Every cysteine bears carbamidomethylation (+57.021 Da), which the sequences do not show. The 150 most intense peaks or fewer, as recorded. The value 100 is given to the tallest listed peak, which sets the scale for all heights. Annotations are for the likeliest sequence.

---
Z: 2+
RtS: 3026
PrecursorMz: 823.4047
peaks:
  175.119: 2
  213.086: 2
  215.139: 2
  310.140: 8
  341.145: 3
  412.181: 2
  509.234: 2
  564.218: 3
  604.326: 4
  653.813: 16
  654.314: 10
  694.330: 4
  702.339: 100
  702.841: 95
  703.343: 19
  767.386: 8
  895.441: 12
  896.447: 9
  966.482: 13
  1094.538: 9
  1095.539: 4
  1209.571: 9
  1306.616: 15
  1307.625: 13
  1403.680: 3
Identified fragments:
* 175.119 = y1
* 604.326 = y4
* 767.386 = y5
* 895.441 = y6
* 966.482 = y7
* 1094.538 = y8
* 1209.571 = y9
* 1306.616 = y10
* 653.813 = y10++
* 1403.680 = y11
* 702.339 = y11++
* 215.139 = a2
* 213.086 = internal PD
* 310.140 = internal PPD
* 341.145 = internal PDQ
* 412.181 = internal PDQA
* 509.234 = internal PPDQA
* 654.314 = y10++ isotope
* 702.841 = y11++ isotope
* 703.343 = y11++ 2nd isotope
* 896.447 = y6 isotope
* 1095.539 = y8 isotope
* 1307.625 = y10 isotope
Likeliest peptide: ELPPDQAQYCIK[+27.9949]R
Reliability: 90%
Alternative assignments: none
Modifications: formylation on K12
Chemical formula: C71H112N20O23S
Theoretical neutral mass: 1644.7930 Da
Matched intensity: 98%
Bond coverage: 9 of 12
Protein: Alpha-actinin-2 (Actn2, Q9JI91)
Protein positions: 853-865
Measured neutral mass: 1644.795 Da
Order taken from the database: E1-L2, C10-K12

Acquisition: Source organism: Mus musculus. The sample: material: soleus muscle fiber sarcoplasm, laser-microdissected; extract: tryptic digest. Digest: trypsin. Instrument used: Q Exactive.